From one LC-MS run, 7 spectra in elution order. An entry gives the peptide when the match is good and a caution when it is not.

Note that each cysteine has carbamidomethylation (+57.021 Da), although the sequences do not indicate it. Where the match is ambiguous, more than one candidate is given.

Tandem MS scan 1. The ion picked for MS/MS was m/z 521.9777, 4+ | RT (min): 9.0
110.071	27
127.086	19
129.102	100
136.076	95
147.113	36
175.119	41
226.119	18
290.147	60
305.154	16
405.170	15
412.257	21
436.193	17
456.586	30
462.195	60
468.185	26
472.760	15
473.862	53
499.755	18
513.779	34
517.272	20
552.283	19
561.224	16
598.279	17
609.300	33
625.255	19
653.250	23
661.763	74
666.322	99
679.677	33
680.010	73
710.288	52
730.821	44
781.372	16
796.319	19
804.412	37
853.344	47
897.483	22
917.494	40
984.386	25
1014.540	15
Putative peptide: KPDGPGGGPGGSHMGGNYGDDR
Assignment confidence: high
Matched peaks: 110.071 imm. H | 136.076 imm. Y | 175.119 y1 | 290.147 y2 | 305.154 b7++ | 405.170 y3 | 436.193 int. PGGSH | 462.195 y4 | 473.862 y14+++ | 552.283 b6 | 561.224 y10++ | 609.300 b7 | 625.255 y5 | 653.250 y13-NH3++ | 661.763 y13++ | 666.322 b8 | 710.288 y14++ | 730.821 b17++ | 796.319 y7 | 853.344 y8 | 984.386 y9

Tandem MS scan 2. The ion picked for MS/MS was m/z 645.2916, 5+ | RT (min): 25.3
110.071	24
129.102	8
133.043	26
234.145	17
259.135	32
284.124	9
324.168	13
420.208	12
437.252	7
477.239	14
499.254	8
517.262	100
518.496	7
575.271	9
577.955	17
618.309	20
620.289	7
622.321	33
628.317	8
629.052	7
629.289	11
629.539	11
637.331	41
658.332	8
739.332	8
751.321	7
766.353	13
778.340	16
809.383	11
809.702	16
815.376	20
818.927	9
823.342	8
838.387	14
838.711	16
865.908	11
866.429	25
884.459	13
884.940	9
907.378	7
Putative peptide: VSHITFAHEVGHN(+0.98)FGSPHDSGTECTPGESK
Assignment confidence: low
Close rivals: VSHITFAHEVGHNFGSPHDSGTECTPGESK isolated at M+1 (very low)
Matched peaks, taking the likeliest candidate: 110.071 imm. H | 129.102 y1-H2O | 133.043 imm. C(cam) | 234.145 y2 | 259.135 y5++ | 284.124 int. PGE | 324.168 b3 | 420.208 y4 | 437.252 b4 | 499.254 y5-H2O | 517.262 y5 | 618.309 y6 | 658.332 b12++ | 751.321 y14++ | 778.340 y7 | 809.383 b15-NH3++ | 823.342 y16++ | 907.378 y8

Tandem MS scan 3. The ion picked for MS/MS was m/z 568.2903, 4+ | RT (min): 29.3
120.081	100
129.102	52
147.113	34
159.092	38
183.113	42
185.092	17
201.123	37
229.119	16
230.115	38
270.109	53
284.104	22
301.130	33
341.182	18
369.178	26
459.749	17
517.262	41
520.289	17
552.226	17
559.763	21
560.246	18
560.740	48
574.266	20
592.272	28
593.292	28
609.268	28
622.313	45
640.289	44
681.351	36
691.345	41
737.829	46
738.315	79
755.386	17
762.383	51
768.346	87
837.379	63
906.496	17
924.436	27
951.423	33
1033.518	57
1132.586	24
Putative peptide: KTCTTVAFTQVN(+0.98)SEDKGALAK
Assignment confidence: fairly high
Matched peaks: 120.081 imm. F | 129.102 y1-H2O | 147.113 y1 | 201.123 y2-NH3 | 459.749 y9++ | 517.262 y10++ | 574.266 b5-H2O | 592.272 b5 | 622.313 y12-NH3++ | 681.351 y13++ | 691.345 b6 | 762.383 b7 | 1033.518 y10 | 1132.586 y11

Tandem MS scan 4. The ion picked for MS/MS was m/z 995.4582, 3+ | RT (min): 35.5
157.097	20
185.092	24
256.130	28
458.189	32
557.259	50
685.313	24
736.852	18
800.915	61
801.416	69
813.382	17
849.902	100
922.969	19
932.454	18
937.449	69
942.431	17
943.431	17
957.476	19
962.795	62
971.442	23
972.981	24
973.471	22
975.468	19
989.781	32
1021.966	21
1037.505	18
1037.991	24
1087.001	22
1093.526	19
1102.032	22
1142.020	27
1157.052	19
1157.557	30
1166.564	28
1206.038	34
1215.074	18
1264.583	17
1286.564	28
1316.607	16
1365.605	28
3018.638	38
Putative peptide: SPASDVQQETGADPEVRLS(+79.97)PAEEAHQR
Assignment confidence: fairly high
Matched peaks: 157.097 a2 | 185.092 b2 | 256.130 b3 | 458.189 b5 | 557.259 b6 | 685.313 b7 | 736.852 y12++ | 800.915 y14-H3PO4++ | 801.416 y14-H3PO4++ iso1 | 813.382 b8 | 849.902 y14++ | 932.454 b18-NH3++ | 937.449 y8 | 942.431 b9 | 943.431 b9 iso1 | 962.795 precursor-H3PO4+++ | 971.442 y17++ | 972.981 y18-H3PO4++ | 975.468 b19-H3PO4++ | 989.781 precursor-NH3+++ | 1021.966 y18++ | 1037.505 y19-H3PO4++ | 1142.020 y20-NH3++ | 1206.038 y21-NH3++ | 1215.074 y22-H3PO4++ | 1286.564 b13 | 1365.605 b14-H2O

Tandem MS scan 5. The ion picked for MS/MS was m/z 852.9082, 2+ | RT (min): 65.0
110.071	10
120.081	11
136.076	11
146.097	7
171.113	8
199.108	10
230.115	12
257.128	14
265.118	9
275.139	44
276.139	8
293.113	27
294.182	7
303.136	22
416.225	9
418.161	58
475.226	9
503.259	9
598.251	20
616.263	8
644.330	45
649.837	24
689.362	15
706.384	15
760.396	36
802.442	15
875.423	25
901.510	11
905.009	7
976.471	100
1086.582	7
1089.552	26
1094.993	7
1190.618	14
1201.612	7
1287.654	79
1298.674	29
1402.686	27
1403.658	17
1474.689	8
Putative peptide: (+26.02)-EFDPTITDGSLSGPSR
Assignment confidence: fairly high
Matched peaks: 120.081 imm. F | 171.113 int. PT-CO | 199.108 int. PT | 275.139 a2 | 303.136 b2 | 416.225 y4 | 418.161 b3 | 503.259 y5 | 598.251 b5-H2O | 616.263 b5 | 644.330 y13++ | 760.396 y8 | 875.423 y9 | 976.471 y10 | 1089.552 y11 | 1190.618 y12 | 1287.654 y13 | 1402.686 y14

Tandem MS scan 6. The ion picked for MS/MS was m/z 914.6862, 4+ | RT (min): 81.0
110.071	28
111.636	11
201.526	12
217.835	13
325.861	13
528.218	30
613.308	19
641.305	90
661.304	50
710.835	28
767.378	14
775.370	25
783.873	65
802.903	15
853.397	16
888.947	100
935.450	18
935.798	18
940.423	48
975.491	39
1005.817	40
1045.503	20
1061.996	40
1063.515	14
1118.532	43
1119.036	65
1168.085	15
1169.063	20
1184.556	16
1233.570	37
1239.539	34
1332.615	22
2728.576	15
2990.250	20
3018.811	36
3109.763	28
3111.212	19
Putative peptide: FGGEHIPN(+0.98)SPFHVLACDPLPHVEEPAEMLQMR
Assignment confidence: fairly high
Matched peaks: 110.071 imm. H | 528.218 b5 | 641.305 b6 | 661.304 b12++ | 710.835 b13++ | 767.378 b14++ | 775.370 b21+++ | 783.873 y13++ | 802.903 b15++ | 853.397 b8 | 888.947 y15++ | 940.423 b9 | 975.491 y8 | 1005.817 y26+++ | 1045.503 b19++ | 1061.996 y18++ | 1118.532 y19++ | 1119.036 y19++ iso1 | 1168.085 y20++ | 1184.556 b11 | 1233.570 y10 | 1332.615 y11

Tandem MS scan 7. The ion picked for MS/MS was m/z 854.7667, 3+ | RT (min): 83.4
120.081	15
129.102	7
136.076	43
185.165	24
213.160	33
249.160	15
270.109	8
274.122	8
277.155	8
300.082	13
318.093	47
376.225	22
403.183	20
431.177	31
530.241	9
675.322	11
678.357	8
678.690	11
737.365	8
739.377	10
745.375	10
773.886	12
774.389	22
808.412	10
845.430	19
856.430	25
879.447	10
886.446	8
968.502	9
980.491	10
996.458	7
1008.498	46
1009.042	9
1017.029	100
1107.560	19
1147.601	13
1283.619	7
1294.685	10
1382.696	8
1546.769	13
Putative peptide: DSDIVPPASTWVFPTLGIMHHNK
Assignment confidence: fairly high
Matched peaks: 120.081 imm. F | 129.102 y1-H2O | 185.165 int. IV-CO | 213.160 int. IV | 300.082 b3-H2O | 318.093 b3 | 403.183 a4 | 431.177 b4 | 530.241 b5 | 968.502 y17++ | 1008.498 y18-NH3++ | 1017.029 y18++ | 1147.601 y10 | 1294.685 y11

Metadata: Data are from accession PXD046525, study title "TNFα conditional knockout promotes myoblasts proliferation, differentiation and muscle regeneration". Source organism: Mus musculus. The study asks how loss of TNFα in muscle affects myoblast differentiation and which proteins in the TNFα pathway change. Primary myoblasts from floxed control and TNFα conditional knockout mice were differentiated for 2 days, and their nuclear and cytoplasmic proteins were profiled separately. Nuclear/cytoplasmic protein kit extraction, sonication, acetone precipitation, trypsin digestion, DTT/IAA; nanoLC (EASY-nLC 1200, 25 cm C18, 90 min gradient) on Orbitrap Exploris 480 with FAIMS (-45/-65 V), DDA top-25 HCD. Conditions of this sample: material: primary myoblasts; genotype: floxed control (Tnf flox); time: 2 days differentiation; extract: nuclear protein fraction. Proteins were proteolysed with trypsin. Peptides were fragmented with HCD and the spectra were recorded on Orbitrap Exploris 480.